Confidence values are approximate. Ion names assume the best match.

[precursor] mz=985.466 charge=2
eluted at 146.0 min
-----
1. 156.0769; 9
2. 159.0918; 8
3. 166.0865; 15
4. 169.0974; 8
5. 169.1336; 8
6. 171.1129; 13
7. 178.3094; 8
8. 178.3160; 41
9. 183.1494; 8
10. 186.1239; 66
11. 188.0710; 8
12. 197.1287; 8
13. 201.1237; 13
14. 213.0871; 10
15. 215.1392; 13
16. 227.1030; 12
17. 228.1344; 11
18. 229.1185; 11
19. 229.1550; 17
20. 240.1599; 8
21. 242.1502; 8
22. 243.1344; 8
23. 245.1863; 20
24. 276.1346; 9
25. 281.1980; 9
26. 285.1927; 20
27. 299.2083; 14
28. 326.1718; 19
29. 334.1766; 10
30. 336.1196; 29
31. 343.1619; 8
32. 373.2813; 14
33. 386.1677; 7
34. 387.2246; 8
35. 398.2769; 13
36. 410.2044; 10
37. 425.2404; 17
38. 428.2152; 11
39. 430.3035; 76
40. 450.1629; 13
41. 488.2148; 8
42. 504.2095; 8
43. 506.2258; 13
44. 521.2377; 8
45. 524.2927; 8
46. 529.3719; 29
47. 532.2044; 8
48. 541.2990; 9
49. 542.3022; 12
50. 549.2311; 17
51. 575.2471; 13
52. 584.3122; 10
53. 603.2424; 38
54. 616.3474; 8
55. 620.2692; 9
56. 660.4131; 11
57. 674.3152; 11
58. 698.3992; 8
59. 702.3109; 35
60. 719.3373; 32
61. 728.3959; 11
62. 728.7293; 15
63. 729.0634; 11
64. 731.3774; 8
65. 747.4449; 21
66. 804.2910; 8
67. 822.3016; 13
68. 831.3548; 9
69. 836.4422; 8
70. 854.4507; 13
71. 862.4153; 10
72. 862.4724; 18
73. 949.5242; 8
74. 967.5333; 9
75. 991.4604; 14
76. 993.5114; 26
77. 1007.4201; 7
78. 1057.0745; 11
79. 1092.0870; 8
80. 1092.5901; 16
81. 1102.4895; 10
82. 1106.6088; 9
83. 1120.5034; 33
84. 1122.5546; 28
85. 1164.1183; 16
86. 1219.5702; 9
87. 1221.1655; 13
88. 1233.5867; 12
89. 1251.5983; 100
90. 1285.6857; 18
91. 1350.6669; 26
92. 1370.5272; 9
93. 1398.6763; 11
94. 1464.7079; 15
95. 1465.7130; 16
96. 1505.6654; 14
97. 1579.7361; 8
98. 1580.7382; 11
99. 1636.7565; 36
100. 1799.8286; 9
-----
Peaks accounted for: 171.11 b2, 245.19 y2, 285.19 internal-VGK, 299.21 internal-GKI, 334.18 b3, 336.12 internal-YGD, 343.16 internal-NVE, 373.28 y3, 386.17 internal-GDNV, 398.28 internal-VGKI, 430.30 y4, 450.16 internal-YGDN, 488.21 b5-H2O, 506.23 b5, 529.37 y5, 603.24 b6-NH3, 620.27 b6, 660.41 y6, 702.31 b7-NH3, 719.34 b7, 747.44 y7, 831.35 b8-NH3, 862.47 y8, 993.51 y9, 1122.55 y10, 1233.59 y11-H2O, 1251.60 y11, 1350.67 y12, 1464.71 y13, 1465.71 y13 iso1, 1579.74 y14, 1580.74 y14 iso1, 1636.76 y15, 1799.83 y16
Match: GLYGDNVEEMDSMVGKIL
P(correct): 99%
Lower-ranked matches: none close
Modifications: none
Monoisotopic mass: 1968.9173 Da
Intensity explained: 48%
Bond coverage: 15 of 17
Organism: Homo sapiens
Measured neutral mass: 1968.917 Da
Peptide ends: one end was not made by the enzyme
Order not fixed by the main ion series: G1-L2

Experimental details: Sample organism: Homo sapiens. Sample details: method: Orbitrap Fusion Lumos, chymotrypsin digest, EThcD. The protease used was chymotrypsin. How were the ions fragmented? By HCD.